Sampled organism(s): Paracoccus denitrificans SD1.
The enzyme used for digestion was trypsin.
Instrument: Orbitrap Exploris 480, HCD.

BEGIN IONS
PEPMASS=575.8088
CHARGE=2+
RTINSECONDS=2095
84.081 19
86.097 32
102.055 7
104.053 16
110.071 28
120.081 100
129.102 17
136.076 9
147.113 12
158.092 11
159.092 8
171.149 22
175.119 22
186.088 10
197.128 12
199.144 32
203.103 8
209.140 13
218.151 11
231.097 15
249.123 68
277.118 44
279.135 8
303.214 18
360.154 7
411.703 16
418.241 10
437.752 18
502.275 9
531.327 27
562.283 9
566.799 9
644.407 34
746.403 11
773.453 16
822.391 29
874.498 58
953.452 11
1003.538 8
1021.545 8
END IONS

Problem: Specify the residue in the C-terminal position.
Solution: Lysine [K].

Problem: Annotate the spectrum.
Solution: 84.081 immonium K-NH3; 86.097 immonium L/I; 102.055 immonium E; 120.081 immonium F; 129.102 y1-H2O; 147.113 y1; 203.103 internal-ET-CO; 231.097 internal-ET; 249.123 a2; 277.118 b2; 303.214 y2; 360.154 b3-H2O; 418.241 y3; 437.752 y7++; 502.275 y8++; 531.327 y4; 566.799 prec-H2O++; 644.407 y5; 773.453 y6; 874.498 y7; 1003.538 y8

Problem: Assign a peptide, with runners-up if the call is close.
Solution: FETEILDRK (high)

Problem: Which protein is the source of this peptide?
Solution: D-isomer specific 2-hydroxyacid dehydrogenase, NAD-binding protein (Pden_2196, A1B444), residues 21 to 29.

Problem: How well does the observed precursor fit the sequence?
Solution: m/z calculated: 575.8088. Resulting error: +0.1 ppm.